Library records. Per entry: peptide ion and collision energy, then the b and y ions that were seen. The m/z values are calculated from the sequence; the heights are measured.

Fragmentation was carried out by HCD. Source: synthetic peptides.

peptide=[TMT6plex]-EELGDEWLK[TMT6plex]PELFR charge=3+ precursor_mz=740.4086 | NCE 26
175.119:19 y1|322.187:2 y2|359.213:6 b1|435.271:17 y3|488.255:10 b2|509.816:7 y6^2|566.358:7 y7^2|601.339:5 b3|658.361:1 b4|659.398:33 y8^2|
661.367:20 y5|723.919:100 y9^2|773.388:49 b5|779.930:58 b9^2|781.432:2 y10^2|809.943:5 y11^2|866.485:11 y12^2|892.977:17 b11^2|902.430:14 b6|931.006:5 y13^2|
949.519:6 b12^2|1018.625:2 y6|1023.053:14 b13^2|1088.510:2 b7|1131.709:1 y7|1201.594:2 b8

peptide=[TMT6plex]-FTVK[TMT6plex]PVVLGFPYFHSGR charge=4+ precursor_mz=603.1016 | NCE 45
175.119:15 y1|228.619:8 y4^2|232.140:6 y2|302.154:7 y5^2|319.172:24 y3|377.239:14 b1|383.685:3 y6^2|432.212:5 y7^2|456.231:30 y4|467.810:99 b4^2|
478.286:19 b2|516.336:11 b5^2|565.871:100 b6^2|577.355:14 b3|603.300:39 y5|615.405:62 b7^2|671.947:20 b8^2|700.458:30 b9^2|766.363:28 y6|773.992:2 b10^2|
863.416:33 y7|934.613:5 b4|1010.484:1 y8|1031.665:1 b5|1067.506:5 y9|1130.734:2 b6|1180.590:2 y10|1229.802:1 b7

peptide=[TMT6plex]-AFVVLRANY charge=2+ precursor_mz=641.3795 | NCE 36
182.081:6 y1|296.124:7 y2|301.207:65 b1|448.276:41 b2|458.303:39 b6^2|493.821:6 b7^2|523.262:7 y4|547.344:73 b3|550.843:16 b8^2|636.346:13 y5|
646.413:100 b4|735.415:21 y6|759.497:28 b5|834.483:17 y7